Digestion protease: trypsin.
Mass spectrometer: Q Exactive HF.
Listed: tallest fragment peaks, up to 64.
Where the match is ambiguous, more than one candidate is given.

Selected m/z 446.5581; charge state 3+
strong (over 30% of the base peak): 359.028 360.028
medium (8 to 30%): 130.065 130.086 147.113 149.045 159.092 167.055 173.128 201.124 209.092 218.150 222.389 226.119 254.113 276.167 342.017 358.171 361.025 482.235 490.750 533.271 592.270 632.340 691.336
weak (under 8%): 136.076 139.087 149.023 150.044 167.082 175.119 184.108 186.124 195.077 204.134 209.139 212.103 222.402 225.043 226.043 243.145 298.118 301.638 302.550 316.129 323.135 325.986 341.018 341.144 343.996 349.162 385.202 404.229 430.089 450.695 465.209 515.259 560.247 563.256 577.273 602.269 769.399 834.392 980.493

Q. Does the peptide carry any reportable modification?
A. No, there is none to report.

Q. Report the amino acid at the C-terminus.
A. The residue is lysine (K).

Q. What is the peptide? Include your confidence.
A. NKDPNHVEWAK
Conf.: confident, 99%
Other possibilities: -

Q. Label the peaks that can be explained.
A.
m/z 147.113: y(1)
m/z 218.150: y(2)
m/z 404.229: y(3)
m/z 533.271: y(4)
m/z 632.340: y(5)
m/z 769.399: y(6)
m/z 385.202: y(6)^2
m/z 980.493: y(8)
m/z 490.750: y(8)^2
m/z 243.145: b(2)
m/z 358.171: b(3)
m/z 130.086: y(1)-17
m/z 201.124: y(2)-17
m/z 515.259: y(4)-18
m/z 482.235: y(8)-17^2
m/z 226.119: b(2)-17
m/z 341.144: b(3)-17
m/z 349.162: PNH internal
m/z 577.273: PNHVE internal
m/z 159.092: W immonium

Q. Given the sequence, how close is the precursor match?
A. From the calculated m/z, 446.5581, an error of +0.1 ppm follows.

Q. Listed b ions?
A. b2 and b3.

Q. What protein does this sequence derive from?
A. Adenylyl cyclase-associated protein (KK1_012353, A0A151TG90), residues 213 to 223.